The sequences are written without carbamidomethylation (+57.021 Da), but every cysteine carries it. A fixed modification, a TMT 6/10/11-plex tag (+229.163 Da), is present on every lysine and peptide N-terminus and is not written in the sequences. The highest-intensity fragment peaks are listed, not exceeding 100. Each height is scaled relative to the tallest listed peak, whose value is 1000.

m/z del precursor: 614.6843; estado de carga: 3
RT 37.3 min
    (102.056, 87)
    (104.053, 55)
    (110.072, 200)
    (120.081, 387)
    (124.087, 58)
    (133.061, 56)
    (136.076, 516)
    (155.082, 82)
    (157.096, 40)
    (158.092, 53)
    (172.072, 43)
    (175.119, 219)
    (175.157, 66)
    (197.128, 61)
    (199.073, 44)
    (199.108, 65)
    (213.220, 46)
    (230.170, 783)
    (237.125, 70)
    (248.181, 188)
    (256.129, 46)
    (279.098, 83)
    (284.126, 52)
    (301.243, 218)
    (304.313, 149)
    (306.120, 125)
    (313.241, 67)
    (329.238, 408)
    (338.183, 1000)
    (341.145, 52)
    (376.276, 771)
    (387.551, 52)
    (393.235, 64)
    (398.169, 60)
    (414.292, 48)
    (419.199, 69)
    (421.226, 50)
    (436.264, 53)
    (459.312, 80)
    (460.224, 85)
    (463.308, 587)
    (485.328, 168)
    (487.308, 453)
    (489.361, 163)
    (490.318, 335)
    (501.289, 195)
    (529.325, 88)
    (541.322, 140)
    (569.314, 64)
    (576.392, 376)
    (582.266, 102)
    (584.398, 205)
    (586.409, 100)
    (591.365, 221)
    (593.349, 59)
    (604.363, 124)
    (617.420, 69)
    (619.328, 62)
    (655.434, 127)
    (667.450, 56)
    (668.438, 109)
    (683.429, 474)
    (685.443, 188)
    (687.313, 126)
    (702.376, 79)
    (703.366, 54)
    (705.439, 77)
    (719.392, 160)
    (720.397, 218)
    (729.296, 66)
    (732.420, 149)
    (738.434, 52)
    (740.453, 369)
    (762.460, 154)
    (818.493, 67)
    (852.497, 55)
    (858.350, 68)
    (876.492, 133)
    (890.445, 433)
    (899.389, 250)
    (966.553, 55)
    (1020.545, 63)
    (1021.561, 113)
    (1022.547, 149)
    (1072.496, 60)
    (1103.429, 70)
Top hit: SGLPVGPENGELSK (99%)
Modified residues: only the fixed ones
Monoisotopic mass: 1841.0300 Da
Cleavages seen: 9 of 13
Protein's organism: Rattus norvegicus
Observed mass: 1841.031 Da
Residues whose order the peaks leave open: S1-L3, P4-V5, P7-E8
Peak assignments: [(376.276, "y1"), (463.308, "y2"), (576.392, "y3"), (705.439, "y4"), (762.460, "y5"), (876.492, "y6"), (487.308, "b3"), (683.429, "b5"), (740.453, "b6"), (966.553, "b8"), (459.312, "a3"), (655.434, "a5"), (284.126, "int GPE"), (341.145, "int PEN"), (398.169, "int GPEN"), (102.056, "imm. E"), (230.170, "whole tag")]

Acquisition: The sample was prepared from Rattus norvegicus. Conditions of this sample: material: adenohypophysis; multiplexed conditions: negative control and GnRH (gonadorelin) treated. Proteolysis was carried out with trypsin. Spectra were acquired by HCD fragmentation; the instrument was Q Exactive HF.